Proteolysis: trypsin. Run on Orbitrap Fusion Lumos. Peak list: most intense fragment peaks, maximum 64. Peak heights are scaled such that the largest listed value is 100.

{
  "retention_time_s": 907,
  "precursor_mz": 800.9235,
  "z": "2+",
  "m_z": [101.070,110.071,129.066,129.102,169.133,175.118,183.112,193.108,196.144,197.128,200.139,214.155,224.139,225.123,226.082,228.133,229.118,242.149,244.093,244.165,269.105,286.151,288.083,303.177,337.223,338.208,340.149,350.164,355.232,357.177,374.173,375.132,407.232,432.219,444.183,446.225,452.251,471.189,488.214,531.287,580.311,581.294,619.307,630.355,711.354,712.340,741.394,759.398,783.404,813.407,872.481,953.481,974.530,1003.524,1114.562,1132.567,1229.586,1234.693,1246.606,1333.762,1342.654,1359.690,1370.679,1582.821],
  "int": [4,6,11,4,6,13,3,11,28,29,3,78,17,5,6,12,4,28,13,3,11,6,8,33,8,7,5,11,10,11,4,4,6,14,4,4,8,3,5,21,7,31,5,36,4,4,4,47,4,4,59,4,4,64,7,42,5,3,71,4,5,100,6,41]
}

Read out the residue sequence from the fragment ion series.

Precursor neutral mass is 1599.832 Da (m/z 800.9235, charge state 2+).

y series (read from the C-terminus; start 19.018, water plus a proton):
y1 175.118: +156.100 = R
y2 303.177: +128.059 = Q
y3 432.219: +129.042 = E
y4 531.287: +99.068 = V
y5 630.355: +99.068 = V
y6 759.398: +129.043 = E
y7 872.481: +113.083 = L/I
y8 1003.524: +131.043 = M
y9 1132.567: +129.043 = E
y10 1246.606: +114.039 = N
y11 1359.690: +113.084 = L/I
Gap from the last y ion to MH+: 241.15 = possibly L/I + Q (order not shown)

With a proton (1.007) as the starting point, the b ladder from the N-terminus reads:
b2 242.149: +241.142 = possibly L/I + Q (order not shown)
b3 355.232: +113.083 = L/I

Combined: (241.142 Da)LNEMLEVVEQR. These steps give only the mass of each gap. Read L as L or I.

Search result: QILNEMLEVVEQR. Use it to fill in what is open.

QI weighs 241.143, for the gap of 241.142.
Its calculated mass is 1599.829 Da, and the precursor gives 1599.832.

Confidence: near certain
Labelled peaks: y1 at 175.12, y2 at 303.18, y3 at 432.22, y4 at 531.29, y5 at 630.36, y6 at 759.40, y7 at 872.48, y8 at 1003.52, y9 at 1132.57, y10 at 1246.61, y11 at 1359.69, b2 at 242.15, b3 at 355.23, y2-NH3 at 286.15, y6-H2O at 741.39, y9-H2O at 1114.56, y10-NH3 at 1229.59, y11-NH3 at 1342.65, b2-H2O at 224.14, b2-NH3 at 225.12, b3-H2O at 337.22, b3-NH3 at 338.21, b4-NH3 at 452.25, b5-H2O at 580.31, b5-NH3 at 581.29, b6-H2O at 711.35, b8-H2O at 953.48, a1 at 101.07, a2 at 214.16, internal LN-CO at 200.14, internal NE-H2O at 226.08, internal LN at 228.13, internal EV at 229.12, internal NE at 244.09, internal LNE at 357.18, internal EML at 374.17, internal NEM at 375.13, internal LNEM at 488.21